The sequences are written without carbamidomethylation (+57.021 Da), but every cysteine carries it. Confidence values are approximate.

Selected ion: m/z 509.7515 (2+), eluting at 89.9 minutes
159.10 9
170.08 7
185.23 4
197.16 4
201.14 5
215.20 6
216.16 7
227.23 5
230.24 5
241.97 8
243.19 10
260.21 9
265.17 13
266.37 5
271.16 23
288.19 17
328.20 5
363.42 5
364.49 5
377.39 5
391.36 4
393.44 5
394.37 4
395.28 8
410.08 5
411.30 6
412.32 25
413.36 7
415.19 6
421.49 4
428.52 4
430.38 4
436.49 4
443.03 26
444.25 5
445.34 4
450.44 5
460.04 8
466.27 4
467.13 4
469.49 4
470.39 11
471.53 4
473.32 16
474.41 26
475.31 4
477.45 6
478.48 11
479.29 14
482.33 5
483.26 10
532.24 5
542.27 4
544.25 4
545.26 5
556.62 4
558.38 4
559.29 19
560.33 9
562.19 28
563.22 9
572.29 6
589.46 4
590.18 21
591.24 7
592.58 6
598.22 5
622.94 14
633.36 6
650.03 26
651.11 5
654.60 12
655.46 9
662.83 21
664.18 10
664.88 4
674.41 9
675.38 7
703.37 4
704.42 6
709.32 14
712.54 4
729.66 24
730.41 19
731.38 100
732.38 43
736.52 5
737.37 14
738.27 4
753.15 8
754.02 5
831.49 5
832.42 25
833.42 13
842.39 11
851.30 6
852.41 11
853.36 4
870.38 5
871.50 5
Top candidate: WTGDFFNK(+4)
Conf.: 99%
Other candidates: n/a
Elemental formula: C49H59[2H]4N11O13
Calculated monoisotopic mass: 1017.4858 Da
Protein match: H(+)/Cl(-) exchange transporter 6 (CLCN6, P51797)
Residues: 566-573
Assigned peaks:
| m/z | ion |
|---|---|
| 265.17 | y2 |
| 412.32 | y3 |
| 559.29 | y4 |
| 674.41 | y5 |
| 731.38 | y6 |
| 832.42 | y7 |
| 288.19 | b2 |
| 542.27 | y4-NH3 |
| 851.30 | b7-NH3 |
| 260.21 | a2 |
| 413.36 | y3 iso1 |
| 560.33 | y4 iso1 |
| 732.38 | y6 iso1 |
| 833.42 | y7 iso1 |

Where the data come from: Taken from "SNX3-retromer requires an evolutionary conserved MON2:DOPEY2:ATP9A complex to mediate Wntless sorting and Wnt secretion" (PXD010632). The origin of the sample is Homo sapiens. Conditions of this sample: strain: RPE-1; material: cell lysate; extract: GFP nanotrap immunoprecipitation; silac channels: GFP (light), GFP-SNX3 (medium), GFP-SNX12 (heavy). The proteins underwent trypsin digestion. These are CID spectra acquired on LTQ Orbitrap Velos. Fragments were measured at unit resolution, so match them within 0.5 m/z.